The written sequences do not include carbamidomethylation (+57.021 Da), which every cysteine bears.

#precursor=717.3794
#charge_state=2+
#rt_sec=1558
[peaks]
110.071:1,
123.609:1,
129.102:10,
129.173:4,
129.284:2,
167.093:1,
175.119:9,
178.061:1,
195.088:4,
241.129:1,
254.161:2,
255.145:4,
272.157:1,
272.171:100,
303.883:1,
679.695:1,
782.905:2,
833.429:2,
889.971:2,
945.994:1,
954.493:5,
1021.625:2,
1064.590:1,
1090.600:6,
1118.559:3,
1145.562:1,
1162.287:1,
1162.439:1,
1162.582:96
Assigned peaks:
  175.119 y1
  272.171 y2
  1162.582 b11
  254.161 y2-H2O
  255.145 y2-NH3
  241.129 b2-NH3
  1145.562 b11-NH3
Suggested sequence: TRIGLAQYSGDPR, probability 0.60 / none of these, probability 0.40

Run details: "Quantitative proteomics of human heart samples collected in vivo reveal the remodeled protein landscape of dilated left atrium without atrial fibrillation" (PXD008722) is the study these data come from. Sample organism: Homo sapiens. Experimental condition: material: right atrium biopsy; clinical group: mitral valve regurgitation; fraction: 1. Proteolysis: trypsin. Setup: Q Exactive, HCD.